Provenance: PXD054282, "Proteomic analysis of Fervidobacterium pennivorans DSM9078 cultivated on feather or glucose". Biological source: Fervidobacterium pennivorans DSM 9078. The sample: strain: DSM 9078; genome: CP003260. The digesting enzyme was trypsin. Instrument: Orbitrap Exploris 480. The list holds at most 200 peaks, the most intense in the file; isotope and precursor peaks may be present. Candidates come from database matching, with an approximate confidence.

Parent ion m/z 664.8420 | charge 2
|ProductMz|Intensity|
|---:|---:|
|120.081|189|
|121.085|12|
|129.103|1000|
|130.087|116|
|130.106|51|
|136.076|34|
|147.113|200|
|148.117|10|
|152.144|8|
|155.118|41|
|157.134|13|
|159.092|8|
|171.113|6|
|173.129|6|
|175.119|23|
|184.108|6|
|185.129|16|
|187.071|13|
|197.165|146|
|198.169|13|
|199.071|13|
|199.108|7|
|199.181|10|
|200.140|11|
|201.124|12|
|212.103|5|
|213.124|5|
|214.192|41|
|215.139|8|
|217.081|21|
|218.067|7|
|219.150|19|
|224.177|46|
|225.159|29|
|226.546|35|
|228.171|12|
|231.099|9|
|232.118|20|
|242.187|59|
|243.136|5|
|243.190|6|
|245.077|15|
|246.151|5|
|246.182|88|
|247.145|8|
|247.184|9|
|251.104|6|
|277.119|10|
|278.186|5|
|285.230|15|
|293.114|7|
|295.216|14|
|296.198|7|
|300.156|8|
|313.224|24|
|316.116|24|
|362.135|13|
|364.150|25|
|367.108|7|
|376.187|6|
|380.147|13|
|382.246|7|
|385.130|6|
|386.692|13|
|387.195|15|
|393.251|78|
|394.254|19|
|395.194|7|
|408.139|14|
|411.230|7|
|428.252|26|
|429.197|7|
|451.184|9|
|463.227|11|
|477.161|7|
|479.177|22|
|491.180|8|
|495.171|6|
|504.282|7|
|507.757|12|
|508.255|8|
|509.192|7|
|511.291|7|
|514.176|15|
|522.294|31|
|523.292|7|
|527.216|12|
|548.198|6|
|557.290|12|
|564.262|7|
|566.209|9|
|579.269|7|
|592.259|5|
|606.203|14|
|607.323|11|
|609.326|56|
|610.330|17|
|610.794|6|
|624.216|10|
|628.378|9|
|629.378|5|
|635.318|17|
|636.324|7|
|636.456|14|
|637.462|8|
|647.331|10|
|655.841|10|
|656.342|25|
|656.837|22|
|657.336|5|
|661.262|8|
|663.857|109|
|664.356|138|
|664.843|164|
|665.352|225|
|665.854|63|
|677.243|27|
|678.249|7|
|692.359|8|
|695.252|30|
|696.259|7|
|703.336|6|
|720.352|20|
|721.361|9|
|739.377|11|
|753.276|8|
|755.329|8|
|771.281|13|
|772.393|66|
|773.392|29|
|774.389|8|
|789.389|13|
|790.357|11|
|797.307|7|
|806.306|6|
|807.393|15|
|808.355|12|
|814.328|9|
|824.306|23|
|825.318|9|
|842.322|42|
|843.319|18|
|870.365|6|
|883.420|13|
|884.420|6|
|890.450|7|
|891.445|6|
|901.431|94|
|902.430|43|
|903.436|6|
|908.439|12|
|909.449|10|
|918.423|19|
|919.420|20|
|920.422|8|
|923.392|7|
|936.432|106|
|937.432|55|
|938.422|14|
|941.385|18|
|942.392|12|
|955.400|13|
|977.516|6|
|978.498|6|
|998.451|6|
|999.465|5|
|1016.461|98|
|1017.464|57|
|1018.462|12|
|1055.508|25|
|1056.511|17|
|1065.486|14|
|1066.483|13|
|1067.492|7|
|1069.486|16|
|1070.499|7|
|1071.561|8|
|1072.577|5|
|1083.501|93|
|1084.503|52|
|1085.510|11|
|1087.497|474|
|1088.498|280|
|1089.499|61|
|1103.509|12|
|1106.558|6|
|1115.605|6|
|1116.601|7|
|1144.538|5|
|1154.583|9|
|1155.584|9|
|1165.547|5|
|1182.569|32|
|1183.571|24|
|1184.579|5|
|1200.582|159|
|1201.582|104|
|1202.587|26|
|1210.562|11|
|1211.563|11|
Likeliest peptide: KIADEYSEFVK
Reliability: very strong, 99%
Formula: C61H93N13O20
Calculated monoisotopic mass: 1327.6660 Da
Matched intensity: 74%
Backbone bonds with an ion: 10 of 10
From protein: Aspartate--tRNA ligase (aspS, H9UEJ4)
Residues: 328-338
Observed mass: 1327.669 Da
Residues the ladder does not order: none
Identified fragments: F immonium = 120.081, F immonium isotope = 121.085, y1-H2O = 129.103, y1-NH3 = 130.087, y1-H2O isotope = 130.106, Y immonium = 136.076, y1 = 147.113, y1 isotope = 148.117, internal IA-CO = 157.134, internal IA = 185.129, internal AD = 187.071, internal SE-H2O = 199.071, a2 = 214.192, internal SE = 217.081, internal FV-CO = 219.150, b2-H2O = 224.177, b2-NH3 = 225.159, y2-H2O = 228.171, b2 = 242.187, b2 isotope = 243.190, internal DE = 245.077, y2 = 246.182, internal FV = 247.145, y2 isotope = 247.184, internal YS = 251.104, internal EF = 277.119, a3 = 285.230, internal EY = 293.114, b3-H2O = 295.216, b3-NH3 = 296.198, internal IAD = 300.156, b3 = 313.224, internal ADE = 316.116, internal EYS-H2O = 362.135, internal SEF = 364.150, internal EFV = 376.187, internal EYS = 380.147, y3 = 393.251, y3 isotope = 394.254, b7-H2O^2+ = 395.194, internal DEY = 408.139, b4 = 428.252, internal IADE = 429.197, internal ADEY = 479.177, internal DEYS = 495.171, y4-H2O = 504.282, internal EYSE = 509.192, y4 = 522.294, y4 isotope = 523.292, internal YSEF = 527.216, b5 = 557.290, y5 = 609.326, y5 isotope = 610.330, precursor-H2O^2+ = 655.841, precursor^2+ = 664.843, a6 = 692.359, b6-NH3 = 703.336, b6 = 720.352, b6 isotope = 721.361, y6 = 772.393, y6 isotope = 773.392, y6 2nd isotope = 774.389, b7-NH3 = 790.357, b7 = 807.393, y7-H2O = 883.420, y7-H2O isotope = 884.420, y7 = 901.431, y7 isotope = 902.430, y7 2nd isotope = 903.436, a8 = 908.439, a8 isotope = 909.449, b8-H2O = 918.423, b8-H2O isotope = 919.420, b8-H2O 2nd isotope = 920.422, b8 = 936.432, b8 isotope = 937.432, y8-H2O = 998.451, y8 = 1016.461, y8 isotope = 1017.464, y8 2nd isotope = 1018.462, a9 = 1055.508, a9 isotope = 1056.511, b9-H2O = 1065.486, b9-H2O isotope = 1066.483, b9-H2O 2nd isotope = 1067.492, y9-H2O = 1069.486, y9-H2O isotope = 1070.499, b9 = 1083.501, b9 isotope = 1084.503, b9 2nd isotope = 1085.510, y9 = 1087.497, y9 isotope = 1088.498, y9 2nd isotope = 1089.499, b10-NH3 = 1165.547, b10 = 1182.569, b10 isotope = 1183.571, b10 2nd isotope = 1184.579, y10 = 1200.582, y10 isotope = 1201.582, y10 2nd isotope = 1202.587